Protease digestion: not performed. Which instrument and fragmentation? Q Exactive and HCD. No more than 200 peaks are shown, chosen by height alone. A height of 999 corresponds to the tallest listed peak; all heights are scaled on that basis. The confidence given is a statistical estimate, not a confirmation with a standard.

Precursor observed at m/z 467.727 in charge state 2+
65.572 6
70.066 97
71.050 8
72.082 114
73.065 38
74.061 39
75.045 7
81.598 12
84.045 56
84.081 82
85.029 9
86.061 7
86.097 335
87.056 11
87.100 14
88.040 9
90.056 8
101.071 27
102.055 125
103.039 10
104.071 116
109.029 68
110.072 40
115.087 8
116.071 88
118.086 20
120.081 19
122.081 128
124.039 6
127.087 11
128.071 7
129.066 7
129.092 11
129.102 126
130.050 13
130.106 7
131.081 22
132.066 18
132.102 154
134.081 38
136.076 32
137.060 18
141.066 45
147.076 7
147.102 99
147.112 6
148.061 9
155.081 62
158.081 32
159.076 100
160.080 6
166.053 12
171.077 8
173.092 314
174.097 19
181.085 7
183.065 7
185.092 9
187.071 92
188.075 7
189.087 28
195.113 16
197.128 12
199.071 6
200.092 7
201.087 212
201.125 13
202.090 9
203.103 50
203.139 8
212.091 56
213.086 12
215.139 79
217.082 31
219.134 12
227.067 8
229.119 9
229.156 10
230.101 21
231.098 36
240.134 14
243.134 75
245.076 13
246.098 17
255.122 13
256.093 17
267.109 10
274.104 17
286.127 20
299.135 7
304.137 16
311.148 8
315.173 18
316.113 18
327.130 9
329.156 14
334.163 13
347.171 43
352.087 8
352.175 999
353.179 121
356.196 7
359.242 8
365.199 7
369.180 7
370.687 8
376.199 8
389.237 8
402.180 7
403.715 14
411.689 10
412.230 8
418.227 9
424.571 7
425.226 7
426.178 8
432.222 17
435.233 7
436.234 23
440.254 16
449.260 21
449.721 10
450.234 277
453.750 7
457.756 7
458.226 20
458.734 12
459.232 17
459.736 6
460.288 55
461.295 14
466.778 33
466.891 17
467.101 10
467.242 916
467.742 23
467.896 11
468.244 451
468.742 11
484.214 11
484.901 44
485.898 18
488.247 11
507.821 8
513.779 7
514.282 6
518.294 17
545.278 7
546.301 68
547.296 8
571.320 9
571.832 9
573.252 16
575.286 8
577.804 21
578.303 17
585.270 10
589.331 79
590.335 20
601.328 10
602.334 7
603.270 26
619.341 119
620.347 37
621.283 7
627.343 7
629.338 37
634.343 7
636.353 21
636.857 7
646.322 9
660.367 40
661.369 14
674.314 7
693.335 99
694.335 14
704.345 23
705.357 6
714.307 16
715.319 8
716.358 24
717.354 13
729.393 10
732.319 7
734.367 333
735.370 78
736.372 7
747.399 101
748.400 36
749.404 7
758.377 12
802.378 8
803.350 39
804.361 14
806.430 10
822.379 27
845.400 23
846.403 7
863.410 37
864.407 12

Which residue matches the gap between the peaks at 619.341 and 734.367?
The residue matching the gap of 115.026 is aspartate (D), residue mass 115.027.

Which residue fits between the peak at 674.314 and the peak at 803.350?
gap=129.036; residue=glutamate (E); residue mass=129.043

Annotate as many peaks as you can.
86.097 imm. L/I
734.367 y6
173.092 a2
201.087 b2
132.102 y1
102.055 imm. E
619.341 y5
735.370 y6 isotope
243.134 y2-H2O
84.045 imm. E-H2O
74.061 imm. T
803.350 b7
863.410 y7
620.347 y5 isotope
716.358 y6-H2O
845.400 y7-H2O
174.097 a2 isotope
316.113 b3
518.294 y4
87.100 imm. L/I isotope
864.407 y7 isotope
488.247 internal-TRTE
601.328 y5-H2O
202.090 b2 isotope
88.040 imm. D
674.314 b6
736.372 y6 2nd isotope
402.180 b7++
602.334 y5-H2O isotope
846.403 y7-H2O isotope

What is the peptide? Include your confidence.
AEDTRTEL (0.99)
Apparently also in the isolation window: GESAETRAL/2 at m/z 467.24, with b2 187.071, y2 203.139, b3 274.104, y3 359.242, y4 460.288, y5 589.331, y6 660.367, y7 747.399